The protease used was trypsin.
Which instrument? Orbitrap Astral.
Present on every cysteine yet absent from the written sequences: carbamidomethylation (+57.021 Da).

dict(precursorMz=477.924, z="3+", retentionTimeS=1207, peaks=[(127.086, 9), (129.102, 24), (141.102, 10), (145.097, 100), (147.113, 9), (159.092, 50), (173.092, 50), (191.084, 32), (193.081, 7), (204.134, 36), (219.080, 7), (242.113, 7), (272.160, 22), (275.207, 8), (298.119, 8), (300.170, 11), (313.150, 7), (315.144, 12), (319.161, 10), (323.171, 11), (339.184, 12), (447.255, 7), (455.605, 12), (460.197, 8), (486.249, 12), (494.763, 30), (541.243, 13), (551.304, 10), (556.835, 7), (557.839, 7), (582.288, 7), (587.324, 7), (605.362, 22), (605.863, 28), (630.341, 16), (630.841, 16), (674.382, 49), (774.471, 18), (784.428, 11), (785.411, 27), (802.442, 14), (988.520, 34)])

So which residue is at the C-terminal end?
K = lysine.

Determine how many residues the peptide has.
14 amino acid residues.

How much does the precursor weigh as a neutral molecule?
Take the m/z, subtract 1.00728, multiply what remains by 3, and you get 1430.750 Da.

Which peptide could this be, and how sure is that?
- TASAIWQGGLKDGK	firm, 99%

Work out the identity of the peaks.
129.102,y1-H2O
145.097,a2
147.113,y1
159.092,imm W
173.092,b2
204.134,y2
242.113,b3-H2O
272.160,y5-NH3^2+
300.170,int IW
313.150,b4-H2O
315.144,int WQ
319.161,y3
447.255,y4
486.249,y9-NH3^2+
494.763,y9^2+
551.304,y10^2+
630.341,y12^2+
630.841,y12^2+ isotope
674.382,y7
784.428,y8-H2O
785.411,y8-NH3
802.442,y8
988.520,y9

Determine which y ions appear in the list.
y1, y2, y3, y4, y7, y8, y9, y10 and y12.

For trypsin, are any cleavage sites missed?
The peptide has 1, after K11.

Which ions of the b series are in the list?
b2.

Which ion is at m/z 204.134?
m/z 204.134 corresponds to y2, i.e. the last 2 residues (GK), charge 1+.